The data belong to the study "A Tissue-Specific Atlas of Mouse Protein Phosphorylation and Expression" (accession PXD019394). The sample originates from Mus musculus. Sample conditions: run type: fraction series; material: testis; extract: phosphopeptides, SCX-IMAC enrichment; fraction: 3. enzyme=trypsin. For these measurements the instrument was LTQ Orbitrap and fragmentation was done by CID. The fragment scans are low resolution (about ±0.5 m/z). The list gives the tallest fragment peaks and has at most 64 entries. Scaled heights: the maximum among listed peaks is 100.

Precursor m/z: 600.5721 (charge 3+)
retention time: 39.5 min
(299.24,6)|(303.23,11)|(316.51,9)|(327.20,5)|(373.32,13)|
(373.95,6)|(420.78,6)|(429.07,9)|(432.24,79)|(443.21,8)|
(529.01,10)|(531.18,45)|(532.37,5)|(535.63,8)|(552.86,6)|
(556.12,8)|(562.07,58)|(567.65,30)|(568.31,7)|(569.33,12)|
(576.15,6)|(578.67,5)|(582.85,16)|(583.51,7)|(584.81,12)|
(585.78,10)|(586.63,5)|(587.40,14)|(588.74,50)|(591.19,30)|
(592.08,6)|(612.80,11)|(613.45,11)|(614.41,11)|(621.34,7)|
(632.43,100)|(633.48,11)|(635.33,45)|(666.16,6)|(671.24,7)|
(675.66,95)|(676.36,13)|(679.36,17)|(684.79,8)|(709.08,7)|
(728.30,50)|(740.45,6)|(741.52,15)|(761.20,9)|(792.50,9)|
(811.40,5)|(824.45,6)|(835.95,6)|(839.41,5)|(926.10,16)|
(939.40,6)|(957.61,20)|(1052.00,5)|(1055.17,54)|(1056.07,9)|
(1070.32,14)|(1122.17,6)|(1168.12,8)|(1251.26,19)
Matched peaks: 303.23 -> y2 +QR, 432.24 -> y3 +E, 531.18 -> y4 +V, 632.43 -> y5 +T, 316.51 -> y5(2+), 373.32 -> y6(2+) +L, 552.86 -> y9(2+) +DDE, 327.20 -> b2 +YY, 926.10 -> b7, 1055.17 -> b8 +E, 1168.12 -> b9 +L, 584.81 -> b9(2+), 635.33 -> b10(2+) +T, 684.79 -> b11(2+) +V, 587.40 -> y10-18(2+), 591.19 -> b4-18, 1070.32 -> b9-98, 535.63 -> b9-98(2+), 1251.26 -> b10-18, 675.66 -> b11-18(2+), 728.30 -> y6-17 or y12-18(2+), 532.37 -> y4 iso1, 592.08 -> b4-18 iso1, 633.48 -> y5 iso1, 1056.07 -> b8 iso1
Candidate: YYS[+79.9663]DSDDELTVEQR (0.55) / YYSDS[+79.9663]DDELTVEQR (0.35)
Species: Mus musculus
Measured neutral mass: 1798.694 Da